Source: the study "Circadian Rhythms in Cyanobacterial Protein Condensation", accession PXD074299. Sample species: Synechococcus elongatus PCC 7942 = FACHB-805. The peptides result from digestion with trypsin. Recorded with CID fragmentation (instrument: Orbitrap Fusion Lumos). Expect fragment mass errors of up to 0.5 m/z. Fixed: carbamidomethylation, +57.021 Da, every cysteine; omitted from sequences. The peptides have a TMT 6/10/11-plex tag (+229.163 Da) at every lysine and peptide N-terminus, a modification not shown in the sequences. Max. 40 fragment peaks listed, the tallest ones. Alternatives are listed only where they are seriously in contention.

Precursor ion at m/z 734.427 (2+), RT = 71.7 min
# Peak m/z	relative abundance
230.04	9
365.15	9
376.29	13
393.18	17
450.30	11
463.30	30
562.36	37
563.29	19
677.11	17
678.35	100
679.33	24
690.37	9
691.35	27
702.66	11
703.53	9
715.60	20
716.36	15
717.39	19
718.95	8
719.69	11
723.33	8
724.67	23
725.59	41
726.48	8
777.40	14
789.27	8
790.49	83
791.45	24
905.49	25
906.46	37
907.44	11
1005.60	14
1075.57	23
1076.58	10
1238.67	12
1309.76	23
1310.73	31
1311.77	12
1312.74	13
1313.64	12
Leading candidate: YGLDVEVSK
Confidence: near certain
Modifications: only the fixed ones | Formula: C61[13C]8H112N12[15N]2O20 | Intensity explained: 67% | Backbone bonds with an ion: 8 of 8 | Order taken from the database: none
Annotated peaks: a1 = 365.15, y1 = 376.29, b1 = 393.18, b2 = 450.30, y2 = 463.30, y3 = 562.36, b3 = 563.29, b4 = 678.35, b4 isotope = 679.33, y4 = 691.35, precursor-H2O 2+ = 725.59, b5 = 777.40, y5 = 790.49, y5 isotope = 791.45, y6 = 905.49, b6 = 906.46, b6 isotope = 907.44, b7 = 1005.60, y8 = 1075.57, y8 isotope = 1076.58